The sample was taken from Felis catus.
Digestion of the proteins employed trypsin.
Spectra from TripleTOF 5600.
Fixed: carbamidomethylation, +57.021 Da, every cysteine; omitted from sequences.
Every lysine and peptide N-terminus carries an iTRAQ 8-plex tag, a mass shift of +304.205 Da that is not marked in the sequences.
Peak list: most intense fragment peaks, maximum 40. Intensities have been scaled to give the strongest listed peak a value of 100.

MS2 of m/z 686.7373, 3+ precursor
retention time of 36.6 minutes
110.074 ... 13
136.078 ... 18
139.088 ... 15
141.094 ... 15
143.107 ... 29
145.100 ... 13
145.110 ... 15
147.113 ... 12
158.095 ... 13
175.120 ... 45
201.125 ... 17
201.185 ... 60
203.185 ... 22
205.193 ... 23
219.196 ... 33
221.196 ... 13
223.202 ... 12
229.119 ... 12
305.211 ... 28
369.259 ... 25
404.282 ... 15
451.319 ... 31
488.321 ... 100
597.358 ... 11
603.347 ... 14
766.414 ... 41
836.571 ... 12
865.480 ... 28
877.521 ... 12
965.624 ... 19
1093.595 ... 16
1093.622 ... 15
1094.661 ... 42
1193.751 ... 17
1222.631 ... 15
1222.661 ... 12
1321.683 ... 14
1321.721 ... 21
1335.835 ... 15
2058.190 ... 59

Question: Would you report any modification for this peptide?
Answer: No, none to report.

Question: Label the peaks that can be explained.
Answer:
| m/z | ion |
|---|---|
| 175.120 | y1 |
| 488.321 | y4 |
| 603.347 | y5 |
| 766.414 | y6 |
| 865.480 | y7 |
| 1093.595 | y9 |
| 1222.631 | y10 |
| 1321.683 | y11 |
| 369.259 | b1²⁺ |
| 836.571 | b2 |
| 965.624 | b3 |
| 1094.661 | b4 |
| 1193.751 | b5 |
| 158.095 | y1-NH3 |
| 201.125 | int LS |
| 229.119 | int VE |
| 136.078 | immonium Y |
| 305.211 | whole tag |

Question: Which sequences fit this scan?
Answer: KVEEVVYDLSIR
Chance of being right: 99%

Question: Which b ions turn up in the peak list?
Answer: b1, b2, b3, b4 and b5.